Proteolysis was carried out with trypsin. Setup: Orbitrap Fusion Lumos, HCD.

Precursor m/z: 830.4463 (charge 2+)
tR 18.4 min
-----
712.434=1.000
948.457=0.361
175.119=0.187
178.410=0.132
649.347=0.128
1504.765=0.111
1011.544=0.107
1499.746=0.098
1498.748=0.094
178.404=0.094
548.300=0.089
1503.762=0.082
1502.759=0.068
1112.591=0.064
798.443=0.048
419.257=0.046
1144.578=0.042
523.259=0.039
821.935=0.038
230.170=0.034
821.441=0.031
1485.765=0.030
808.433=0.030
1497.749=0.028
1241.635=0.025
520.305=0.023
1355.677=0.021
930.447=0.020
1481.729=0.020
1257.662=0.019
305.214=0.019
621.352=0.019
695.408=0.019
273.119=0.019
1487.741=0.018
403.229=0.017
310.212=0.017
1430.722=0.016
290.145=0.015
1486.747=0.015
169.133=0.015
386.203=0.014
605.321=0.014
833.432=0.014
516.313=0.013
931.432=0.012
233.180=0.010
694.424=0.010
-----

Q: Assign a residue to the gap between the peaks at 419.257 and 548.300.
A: Observed 129.043, residue mass 129.043, matched to glutamate (E).

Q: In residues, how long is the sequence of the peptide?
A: Peptide length = 12 residues.

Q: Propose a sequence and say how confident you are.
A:
1. [TMTpro]-NETPSDPVIIDR (99%)

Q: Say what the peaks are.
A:
- 712.43: y6
- 948.46: b6
- 175.12: y1
- 649.35: b3
- 1011.54: y9
- 548.30: b2
- 1112.59: y10
- 419.26: b1
- 1144.58: b8
- 821.94: p-NH3(2+)
- 821.44: p-H2O(2+)
- 1485.77: b11
- 1241.64: y11
- 520.31: a2
- 930.45: b6-H2O
- 1257.66: b9
- 305.21: whole tag
- 621.35: a3
- 695.41: y6-NH3
- 273.12: y2-NH3
- 403.23: y3
- 310.21: int PVI
- 290.15: y2
- 386.20: y3-NH3
- 833.43: b5
- 516.31: y4
- 931.43: b6-NH3
- 694.42: y6-H2O